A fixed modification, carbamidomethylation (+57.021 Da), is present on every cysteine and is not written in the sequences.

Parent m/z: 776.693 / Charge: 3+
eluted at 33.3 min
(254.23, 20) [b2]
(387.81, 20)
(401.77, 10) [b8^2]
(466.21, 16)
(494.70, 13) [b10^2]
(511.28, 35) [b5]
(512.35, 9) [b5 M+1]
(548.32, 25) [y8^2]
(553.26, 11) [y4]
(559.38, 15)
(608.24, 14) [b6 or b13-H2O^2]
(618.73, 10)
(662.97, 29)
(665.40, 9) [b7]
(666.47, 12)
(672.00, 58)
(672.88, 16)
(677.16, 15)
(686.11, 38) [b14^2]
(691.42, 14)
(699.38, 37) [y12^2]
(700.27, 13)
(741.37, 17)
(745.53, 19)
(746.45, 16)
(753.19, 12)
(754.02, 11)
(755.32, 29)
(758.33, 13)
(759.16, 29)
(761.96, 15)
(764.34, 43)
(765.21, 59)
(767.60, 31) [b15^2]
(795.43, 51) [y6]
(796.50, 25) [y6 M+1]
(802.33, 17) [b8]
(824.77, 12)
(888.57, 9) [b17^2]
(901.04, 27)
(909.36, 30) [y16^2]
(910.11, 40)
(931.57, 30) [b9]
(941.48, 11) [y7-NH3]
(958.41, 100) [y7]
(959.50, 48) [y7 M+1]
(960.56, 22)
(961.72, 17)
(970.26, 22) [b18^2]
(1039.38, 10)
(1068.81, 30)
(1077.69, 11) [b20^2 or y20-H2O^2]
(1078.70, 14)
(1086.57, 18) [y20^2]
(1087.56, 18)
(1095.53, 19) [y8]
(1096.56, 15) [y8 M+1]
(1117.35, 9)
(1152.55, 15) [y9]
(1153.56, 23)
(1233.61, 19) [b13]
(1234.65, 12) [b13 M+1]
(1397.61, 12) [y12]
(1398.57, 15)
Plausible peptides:
1. RPGAEPGHEGSTGHYNQYSQR | secure, 99%
Molecular formula: C97H142N34O34 | Calculated mass: 2327.0428 Da | Explained intensity: 50% | Bond coverage: 13 of 20 | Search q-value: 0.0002 | Measured neutral mass: 2327.057 Da | Residues whose order the peaks leave open: G3-E5, P6-G7, S11-T12, N16-Q17, S19-R21

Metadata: The specimen is from Canis lupus familiaris. Recorded for this sample: strain: MDCK; material: extracellular vesicles from conditioned medium; medium: MEM with 5% exosome-depleted FBS; extract: ultracentrifugation pellet, tryptic digest. Digestion of the proteins employed trypsin. The instrument was LTQ Orbitrap Elite. The fragment scans are low resolution (about ±0.5 m/z).